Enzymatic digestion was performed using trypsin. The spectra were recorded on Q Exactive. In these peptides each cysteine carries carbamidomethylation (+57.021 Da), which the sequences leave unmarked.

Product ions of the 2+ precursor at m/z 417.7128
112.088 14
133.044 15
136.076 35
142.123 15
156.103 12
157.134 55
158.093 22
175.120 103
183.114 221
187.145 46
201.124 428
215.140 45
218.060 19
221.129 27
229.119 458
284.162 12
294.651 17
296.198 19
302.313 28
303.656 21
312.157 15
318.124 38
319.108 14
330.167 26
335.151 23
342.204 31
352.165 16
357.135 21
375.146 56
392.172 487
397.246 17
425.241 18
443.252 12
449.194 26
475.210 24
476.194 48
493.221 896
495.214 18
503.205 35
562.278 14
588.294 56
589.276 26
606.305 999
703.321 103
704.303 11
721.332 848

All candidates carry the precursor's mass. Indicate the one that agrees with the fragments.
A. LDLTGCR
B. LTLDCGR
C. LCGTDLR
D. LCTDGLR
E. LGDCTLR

A = LDLTGCR.

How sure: 0.99
Labelled peaks: immonium R-NH3 (112.088); immonium C(cam) (133.044); y1-NH3 (158.093); y1 (175.120); internal LT-CO (187.145); a2 (201.124); internal LT (215.140); internal GC (218.060); b2 (229.119); y5-H2O^2 (294.651); y5^2 (303.656); internal DLT-H2O (312.157); y2-NH3 (318.124); internal TGC (319.108); internal DLT (330.167); y2 (335.151); b3 (342.204); y6-H2O^2 (352.165); y3-NH3 (375.146); y3 (392.172); b4-H2O (425.241); b4 (443.252); y4-H2O (475.210); y4-NH3 (476.194); y4 (493.221); y5-H2O (588.294); y5-NH3 (589.276); y5 (606.305); y6-H2O (703.321); y6-NH3 (704.303); y6 (721.332)